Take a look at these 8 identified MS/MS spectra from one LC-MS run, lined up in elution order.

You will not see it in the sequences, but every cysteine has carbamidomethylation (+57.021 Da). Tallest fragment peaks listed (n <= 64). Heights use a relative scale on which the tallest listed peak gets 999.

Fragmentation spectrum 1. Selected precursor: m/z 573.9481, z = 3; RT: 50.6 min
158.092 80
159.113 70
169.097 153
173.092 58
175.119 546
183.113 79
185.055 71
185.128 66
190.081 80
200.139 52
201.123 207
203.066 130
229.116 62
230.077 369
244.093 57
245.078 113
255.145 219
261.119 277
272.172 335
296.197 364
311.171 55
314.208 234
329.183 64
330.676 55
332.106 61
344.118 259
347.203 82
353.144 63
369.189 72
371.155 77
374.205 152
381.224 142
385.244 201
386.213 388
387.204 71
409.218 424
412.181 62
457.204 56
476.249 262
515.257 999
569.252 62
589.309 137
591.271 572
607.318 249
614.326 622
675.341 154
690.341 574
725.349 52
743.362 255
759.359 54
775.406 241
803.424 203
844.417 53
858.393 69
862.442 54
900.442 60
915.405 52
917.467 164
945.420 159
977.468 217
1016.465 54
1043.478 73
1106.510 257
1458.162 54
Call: ASLHPTPASDEVENPR - 0.99
Chemical formula: C72H114N22O27
Peak identities: 175.12 -> y1, 272.17 -> y2, 386.21 -> y3, 515.26 -> y4, 614.33 -> y5, 743.36 -> y6, 858.39 -> y7, 945.42 -> y8, 1016.47 -> y9, 409.22 -> b4, 607.32 -> b6, 775.41 -> b8, 862.44 -> b9, 977.47 -> b10, 1106.51 -> b11, 158.09 -> y1-NH3, 255.15 -> y2-NH3, 369.19 -> y3-NH3, 589.31 -> b6-H2O, 381.22 -> a4, 169.10 -> PA internal, 183.11 -> SL-H2O internal, 185.06 -> SD-H2O internal, 201.12 -> SL internal, 203.07 -> SD internal, 229.12 -> EV internal, 244.09 -> EN internal, 245.08 -> DE internal, 332.11 -> SDE internal, 371.16 -> PASD internal, 569.25 -> PTPASD internal

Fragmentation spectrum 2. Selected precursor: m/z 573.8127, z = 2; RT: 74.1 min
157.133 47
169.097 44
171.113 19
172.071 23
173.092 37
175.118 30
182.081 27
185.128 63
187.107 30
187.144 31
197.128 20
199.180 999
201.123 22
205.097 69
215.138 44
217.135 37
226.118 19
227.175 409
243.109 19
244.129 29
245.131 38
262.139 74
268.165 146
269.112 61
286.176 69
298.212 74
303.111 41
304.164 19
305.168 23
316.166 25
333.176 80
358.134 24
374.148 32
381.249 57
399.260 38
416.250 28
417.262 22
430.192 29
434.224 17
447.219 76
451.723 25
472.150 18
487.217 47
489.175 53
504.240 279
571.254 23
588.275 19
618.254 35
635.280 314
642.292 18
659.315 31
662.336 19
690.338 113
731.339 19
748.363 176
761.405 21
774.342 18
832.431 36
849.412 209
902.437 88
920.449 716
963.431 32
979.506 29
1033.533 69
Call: IIATLMGNADK - 0.99
Chemical formula: C49H87N13O16S
Peak identities: 262.14 -> y2, 333.18 -> y3, 447.22 -> y4, 504.24 -> y5, 635.28 -> y6, 748.36 -> y7, 849.41 -> y8, 920.45 -> y9, 1033.53 -> y10, 227.18 -> b2, 298.21 -> b3, 399.26 -> b4, 244.13 -> y2-H2O, 430.19 -> y4-NH3, 487.22 -> y5-NH3, 618.25 -> y6-NH3, 731.34 -> y7-NH3, 902.44 -> y9-H2O, 451.72 -> y9-H2O²⁺, 381.25 -> b4-H2O, 199.18 -> a2, 157.13 -> IA-CO internal, 172.07 -> GN internal, 173.09 -> AT internal, 185.13 -> IA internal, 187.14 -> TL-CO internal, 197.13 -> TL-H2O internal, 215.14 -> TL internal, 217.14 -> LM-CO internal, 243.11 -> GNA internal, 245.13 -> LM internal, 268.17 -> IAT-H2O internal, 286.18 -> IAT internal, 303.11 -> MGN internal, 358.13 -> GNAD internal, 374.15 -> MGNA internal
Further peaks fit a co-eluting peptide: APFAVEVTEGK, charge 2, m/z 574.30; its peaks: 169.10 -> b2, 316.17 -> b3, 434.22 -> y4, 662.34 -> y6, 761.41 -> y7, 979.51 -> y9

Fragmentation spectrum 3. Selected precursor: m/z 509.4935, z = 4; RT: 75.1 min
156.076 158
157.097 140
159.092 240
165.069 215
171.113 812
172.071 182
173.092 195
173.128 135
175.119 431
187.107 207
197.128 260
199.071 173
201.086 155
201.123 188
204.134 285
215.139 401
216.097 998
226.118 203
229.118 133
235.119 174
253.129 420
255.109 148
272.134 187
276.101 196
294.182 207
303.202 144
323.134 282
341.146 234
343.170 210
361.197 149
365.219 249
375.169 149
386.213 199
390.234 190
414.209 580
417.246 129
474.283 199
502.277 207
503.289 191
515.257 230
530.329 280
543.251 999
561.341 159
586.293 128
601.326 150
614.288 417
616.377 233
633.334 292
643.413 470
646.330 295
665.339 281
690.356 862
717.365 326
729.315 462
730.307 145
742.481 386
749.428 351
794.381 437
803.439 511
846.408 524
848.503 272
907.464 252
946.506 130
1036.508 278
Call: DRAAEADNGVEIEYHAFK - 0.99
Chemical formula: C88H131N25O31
Peak identities: 294.18 -> y2, 365.22 -> y3, 502.28 -> y4, 665.34 -> y5, 794.38 -> y6, 907.46 -> y7, 1036.51 -> y8, 272.13 -> b2, 343.17 -> b3, 414.21 -> b4, 543.25 -> b5, 614.29 -> b6, 729.32 -> b7, 255.11 -> b2-NH3, 386.21 -> a4, 515.26 -> a5, 586.29 -> a6
Further peaks fit a co-eluting peptide: M(+15.99)QVILLER, charge 2, m/z 509.29; its peaks: 175.12 -> y1, 276.10 -> b2, 375.17 -> b3, 417.25 -> y3, 530.33 -> y4, 643.41 -> y5, 742.48 -> y6

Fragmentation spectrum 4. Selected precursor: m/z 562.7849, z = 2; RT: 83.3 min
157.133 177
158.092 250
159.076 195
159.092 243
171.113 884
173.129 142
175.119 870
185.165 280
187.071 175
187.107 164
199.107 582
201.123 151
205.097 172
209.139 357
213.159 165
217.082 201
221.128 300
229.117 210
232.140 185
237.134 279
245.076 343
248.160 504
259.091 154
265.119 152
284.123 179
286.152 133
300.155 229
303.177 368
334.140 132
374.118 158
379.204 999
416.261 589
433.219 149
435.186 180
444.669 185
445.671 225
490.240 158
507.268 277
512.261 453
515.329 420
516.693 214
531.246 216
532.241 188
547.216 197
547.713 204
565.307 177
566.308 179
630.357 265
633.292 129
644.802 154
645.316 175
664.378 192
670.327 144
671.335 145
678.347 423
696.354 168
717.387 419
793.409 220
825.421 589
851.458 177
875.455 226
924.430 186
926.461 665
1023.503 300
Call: TPTFDAIMTK - 0.99
Chemical formula: C50H81N11O16S
Peak identities: 248.16 -> y2, 379.20 -> y3, 678.35 -> y6, 825.42 -> y7, 926.46 -> y8, 1023.50 -> y9, 512.26 -> y9²⁺, 199.11 -> b2, 300.16 -> b3, 633.29 -> b6, 171.11 -> a2, 334.14 -> FDA internal, 435.19 -> TFDA internal, 532.24 -> PTFDA internal

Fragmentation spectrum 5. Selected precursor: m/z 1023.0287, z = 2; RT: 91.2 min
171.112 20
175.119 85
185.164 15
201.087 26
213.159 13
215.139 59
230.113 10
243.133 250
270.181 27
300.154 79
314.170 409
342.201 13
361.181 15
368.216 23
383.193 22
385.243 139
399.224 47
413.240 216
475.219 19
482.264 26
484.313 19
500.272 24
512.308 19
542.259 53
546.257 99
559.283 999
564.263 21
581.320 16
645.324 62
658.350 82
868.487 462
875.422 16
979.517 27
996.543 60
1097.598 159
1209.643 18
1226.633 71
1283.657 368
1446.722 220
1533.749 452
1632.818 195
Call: LEAVVSYGETQPLVPTGER - 0.99
Chemical formula: C90H145N23O31
Peak identities: 175.12 -> y1, 361.18 -> y3, 559.28 -> y5, 658.35 -> y6, 868.49 -> y8, 996.54 -> y9, 1097.60 -> y10, 1226.63 -> y11, 1283.66 -> y12, 1446.72 -> y13, 1533.75 -> y14, 1632.82 -> y15, 243.13 -> b2, 314.17 -> b3, 413.24 -> b4, 512.31 -> b5, 542.26 -> y5-NH3, 979.52 -> y9-NH3, 215.14 -> a2, 385.24 -> a4, 484.31 -> a5, 171.11 -> AV internal, 185.16 -> LV-CO internal, 201.09 -> EA internal, 213.16 -> LV internal, 230.11 -> TQ internal, 270.18 -> AVV internal, 300.15 -> EAV internal, 399.22 -> EAVV internal

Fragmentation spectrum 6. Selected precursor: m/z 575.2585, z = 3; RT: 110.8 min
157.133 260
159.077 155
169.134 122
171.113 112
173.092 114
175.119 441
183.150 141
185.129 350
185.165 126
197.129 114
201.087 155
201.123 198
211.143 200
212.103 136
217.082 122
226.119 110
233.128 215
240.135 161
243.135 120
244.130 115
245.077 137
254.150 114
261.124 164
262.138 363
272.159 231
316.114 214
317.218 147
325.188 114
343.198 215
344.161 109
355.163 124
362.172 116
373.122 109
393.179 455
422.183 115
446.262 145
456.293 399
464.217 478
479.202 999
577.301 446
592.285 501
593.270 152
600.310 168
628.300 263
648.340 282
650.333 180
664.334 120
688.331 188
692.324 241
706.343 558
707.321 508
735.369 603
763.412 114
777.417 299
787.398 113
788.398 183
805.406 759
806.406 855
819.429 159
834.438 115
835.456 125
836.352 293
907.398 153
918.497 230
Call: MDGSLIEAAEDLGCSR - 0.90
Chemical formula: C68H114N20O28S2
Peak identities: 175.12 -> y1, 422.18 -> y3, 479.20 -> y4, 592.29 -> y5, 707.32 -> y6, 836.35 -> y7, 907.40 -> y8, 373.12 -> b4-H2O
Further peaks fit a co-eluting peptide: IPYTSSGVLASALAMDK, charge 3, m/z 575.30; its peaks: 211.14 -> b2, 262.14 -> y2, 393.18 -> y3, 464.22 -> y4, 577.30 -> y5, 648.34 -> y6, 706.34 -> b7, 735.37 -> y7, 805.41 -> b8, 806.41 -> y8, 918.50 -> b9

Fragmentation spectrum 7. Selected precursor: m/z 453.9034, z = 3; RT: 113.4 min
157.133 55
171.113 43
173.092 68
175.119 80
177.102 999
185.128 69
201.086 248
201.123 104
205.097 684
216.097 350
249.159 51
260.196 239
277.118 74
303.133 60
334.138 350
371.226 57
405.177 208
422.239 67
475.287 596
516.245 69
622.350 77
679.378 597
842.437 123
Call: GFEALYGFSQLK - 0.99
Chemical formula: C65H94N14O18
Peak identities: 260.20 -> y2, 475.29 -> y4, 622.35 -> y5, 679.38 -> y6, 842.44 -> y7, 205.10 -> b2, 334.14 -> b3, 405.18 -> b4, 371.23 -> y3-NH3, 177.10 -> a2, 157.13 -> AL-CO internal, 173.09 -> EA-CO internal, 185.13 -> AL internal, 201.09 -> EA internal, 216.10 -> SQ internal, 277.12 -> FE internal

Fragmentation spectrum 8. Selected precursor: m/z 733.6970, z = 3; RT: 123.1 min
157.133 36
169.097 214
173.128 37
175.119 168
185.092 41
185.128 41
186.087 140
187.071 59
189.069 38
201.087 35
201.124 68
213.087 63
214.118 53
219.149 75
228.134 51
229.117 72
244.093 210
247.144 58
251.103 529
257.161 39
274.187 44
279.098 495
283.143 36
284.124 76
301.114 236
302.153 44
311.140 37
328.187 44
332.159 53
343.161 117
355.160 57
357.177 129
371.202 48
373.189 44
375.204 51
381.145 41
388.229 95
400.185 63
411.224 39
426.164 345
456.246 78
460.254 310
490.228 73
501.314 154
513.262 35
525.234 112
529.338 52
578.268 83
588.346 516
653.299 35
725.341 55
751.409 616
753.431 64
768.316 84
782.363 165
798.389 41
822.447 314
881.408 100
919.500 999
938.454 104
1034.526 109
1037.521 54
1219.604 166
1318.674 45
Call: DYFVQDLVGGADPAYSINVR - 0.99
Chemical formula: C99H147N25O32
Peak identities: 175.12 -> y1, 274.19 -> y2, 388.23 -> y3, 501.31 -> y4, 588.35 -> y5, 751.41 -> y6, 822.45 -> y7, 919.50 -> y8, 460.25 -> y8²⁺, 1034.53 -> y9, 1219.60 -> y12, 1318.67 -> y13, 279.10 -> b2, 426.16 -> b3, 525.23 -> b4, 653.30 -> b5, 768.32 -> b6, 881.41 -> b7, 257.16 -> y2-NH3, 371.20 -> y3-NH3, 251.10 -> a2, 169.10 -> PA internal, 173.13 -> SI-CO internal, 185.09 -> DP-CO internal, 186.09 -> GGA internal, 187.07 -> AD internal, 201.12 -> SI internal, 213.09 -> DP internal, 214.12 -> NV internal, 219.15 -> FV-CO internal, 228.13 -> VQ internal, 229.12 -> DL internal, 244.09 -> QD internal, 247.14 -> FV internal, 283.14 -> YF-CO internal, 284.12 -> ADP internal, 301.11 -> GGAD internal, 311.14 -> YF internal, 328.19 -> DLV internal, 332.16 -> PAY internal, 343.16 -> VQD internal, 355.16 -> ADPA internal, 357.18 -> QDL internal, 375.20 -> FVQ internal, 456.25 -> VQDL internal, 490.23 -> FVQD internal

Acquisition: Organisms in this study: Alteromonas macleodii and Ruegeria pomeroyi DSS-3. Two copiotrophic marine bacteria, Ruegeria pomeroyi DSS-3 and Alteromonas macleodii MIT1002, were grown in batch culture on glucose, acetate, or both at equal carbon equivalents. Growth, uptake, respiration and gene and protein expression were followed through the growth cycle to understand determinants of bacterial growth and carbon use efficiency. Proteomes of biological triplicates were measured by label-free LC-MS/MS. Sample conditions: strain: DSS-3; material: cells; medium: acetate. The protease used was trypsin. Tandem mass spectra were obtained on Orbitrap Fusion.